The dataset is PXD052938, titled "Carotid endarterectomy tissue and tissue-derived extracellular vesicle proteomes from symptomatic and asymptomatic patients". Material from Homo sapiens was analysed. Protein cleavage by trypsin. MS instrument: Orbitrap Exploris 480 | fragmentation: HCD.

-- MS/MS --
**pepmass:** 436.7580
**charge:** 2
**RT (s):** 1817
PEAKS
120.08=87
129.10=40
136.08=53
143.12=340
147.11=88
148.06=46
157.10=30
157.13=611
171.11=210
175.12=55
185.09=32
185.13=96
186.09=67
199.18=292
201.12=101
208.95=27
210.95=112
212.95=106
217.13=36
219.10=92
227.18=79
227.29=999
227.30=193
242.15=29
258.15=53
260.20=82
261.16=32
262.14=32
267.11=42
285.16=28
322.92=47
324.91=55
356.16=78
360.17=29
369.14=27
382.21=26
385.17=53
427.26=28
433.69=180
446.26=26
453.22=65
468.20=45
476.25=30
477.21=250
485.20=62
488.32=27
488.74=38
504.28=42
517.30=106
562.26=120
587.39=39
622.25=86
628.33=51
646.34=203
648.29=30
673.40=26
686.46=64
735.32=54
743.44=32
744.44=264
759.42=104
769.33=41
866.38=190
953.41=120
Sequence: LLEAADLK
Assignment confidence: probable
Modifications: none
Chemical formula: C39H69N9O13
Calculated mass: 871.5015 Da
Error: -0.0 ppm
Matched intensity: 16%
Source protein: Periostin (POSTN, Q15063)
Protein positions: 515-522
Order not fixed by the main ion series: A5-D6
What each peak is: 129.10 y1-18, 147.11 y1, 199.18 a2, 227.18 b2, 260.20 y2, 446.26 y4, 517.30 y5, 628.33 y6-18, 646.34 y6, 759.42 y7